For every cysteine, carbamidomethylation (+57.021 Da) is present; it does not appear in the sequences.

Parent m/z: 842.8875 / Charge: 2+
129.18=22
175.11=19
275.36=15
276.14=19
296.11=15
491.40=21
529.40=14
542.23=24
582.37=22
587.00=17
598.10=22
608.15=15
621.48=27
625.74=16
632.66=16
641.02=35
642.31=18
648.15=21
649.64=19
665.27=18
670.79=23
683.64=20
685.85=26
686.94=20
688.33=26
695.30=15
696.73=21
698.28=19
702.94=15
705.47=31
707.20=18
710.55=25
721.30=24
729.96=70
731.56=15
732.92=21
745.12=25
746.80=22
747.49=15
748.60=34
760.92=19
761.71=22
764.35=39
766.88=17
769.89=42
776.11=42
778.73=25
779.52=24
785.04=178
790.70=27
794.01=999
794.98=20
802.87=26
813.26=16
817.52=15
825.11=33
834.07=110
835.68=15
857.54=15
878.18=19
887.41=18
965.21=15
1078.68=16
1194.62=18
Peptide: RRS[Phospho]QSIEQESQEK (confidence 60%); alternatively RRSQS[Phospho]IEQESQEK (confidence 35%)
Same sequence; the site is what is uncertain.
Source protein: Pre-mRNA-splicing factor 38B (PRPF38B, Q5VTL8)
Position in protein: 525-537
Neutral mass: 1683.760 Da
Annotation (best match):
ion	m/z
y4	491.40
b6-98	710.55
precursor-98^2+	794.01
precursor-18^2+	834.07

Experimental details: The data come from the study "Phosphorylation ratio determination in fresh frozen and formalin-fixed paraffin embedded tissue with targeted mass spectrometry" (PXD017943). Sample source (organism): Homo sapiens. Recorded for this sample: material: fresh frozen brain tissue; clinical group: glioblastoma multiforme. MS/MS acquired on Orbitrap Fusion Lumos. MS2 resolution: low (0.5 m/z tolerance).